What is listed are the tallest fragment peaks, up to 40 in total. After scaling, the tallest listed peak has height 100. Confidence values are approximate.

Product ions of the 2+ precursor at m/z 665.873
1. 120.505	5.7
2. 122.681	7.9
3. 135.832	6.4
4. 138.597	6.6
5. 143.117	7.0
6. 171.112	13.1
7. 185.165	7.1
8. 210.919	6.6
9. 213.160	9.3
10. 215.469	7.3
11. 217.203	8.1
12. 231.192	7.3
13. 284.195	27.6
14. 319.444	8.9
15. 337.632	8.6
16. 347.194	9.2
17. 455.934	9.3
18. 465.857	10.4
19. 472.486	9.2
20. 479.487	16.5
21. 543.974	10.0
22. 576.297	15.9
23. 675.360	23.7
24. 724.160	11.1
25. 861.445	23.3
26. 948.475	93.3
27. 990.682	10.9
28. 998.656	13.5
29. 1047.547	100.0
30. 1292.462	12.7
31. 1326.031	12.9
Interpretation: AVIVSWVTQEAK
Confidence in the match: firm
Matched intensity: 63% | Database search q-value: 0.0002 | Neutral mass: 1329.731 Da | Order not shown by the fragments: A1-V2, T8-Q9, E10-K12
Fragment ions: y3 at 347.194 | y5 at 576.297 | y6 at 675.360 | y7 at 861.445 | y8 at 948.475 | y9 at 1047.547 | b2 at 171.112 | b3 at 284.195 | a2 at 143.117 | int. VI-CO at 185.165 | int. VI at 213.160

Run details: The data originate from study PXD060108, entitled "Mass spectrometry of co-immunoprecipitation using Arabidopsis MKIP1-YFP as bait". Sample origin: Arabidopsis thaliana. The sample: strain: Col-0; extract: anti-YFP co-immunoprecipitate. Protease used: trypsin. Spectra from Q Exactive. Peaks come from MaxQuant's processed lists, in which most multiply charged fragments are given as 1+.